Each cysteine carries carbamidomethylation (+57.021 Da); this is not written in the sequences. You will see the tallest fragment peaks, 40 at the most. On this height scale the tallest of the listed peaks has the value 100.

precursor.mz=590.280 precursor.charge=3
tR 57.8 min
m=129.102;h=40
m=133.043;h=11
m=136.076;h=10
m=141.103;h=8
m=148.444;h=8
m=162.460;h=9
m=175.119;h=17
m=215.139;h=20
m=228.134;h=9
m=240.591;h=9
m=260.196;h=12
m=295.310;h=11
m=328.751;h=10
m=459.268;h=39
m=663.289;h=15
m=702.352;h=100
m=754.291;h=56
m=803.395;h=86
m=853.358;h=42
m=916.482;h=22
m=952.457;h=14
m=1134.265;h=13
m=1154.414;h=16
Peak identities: immonium C(cam) 133.04; y1 175.12; internal LT 215.14; internal QV 228.13; y4 459.27; y7 702.35; b6 754.29; y8 803.40; b7 853.36; y9 916.48
Peptide call: NHQVDCVLTGADNVAR
Confidence: 0.90
Modifications: only the fixed ones; Molecular formula: C71H117N25O26S; Calculated mass: 1767.8322 Da; Matched intensity: 70%; Bond coverage: 6 of 15; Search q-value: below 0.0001; From protein: Methylthioribose-1-phosphate isomerase (C01G10.9, Q93169); Species: Caenorhabditis elegans

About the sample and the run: Sample: Caenorhabditis elegans. Experimental condition: material: whole worms; extract: tryptic digest of worm lysate. For digestion, trypsin was used. Instrument of acquisition: Q Exactive.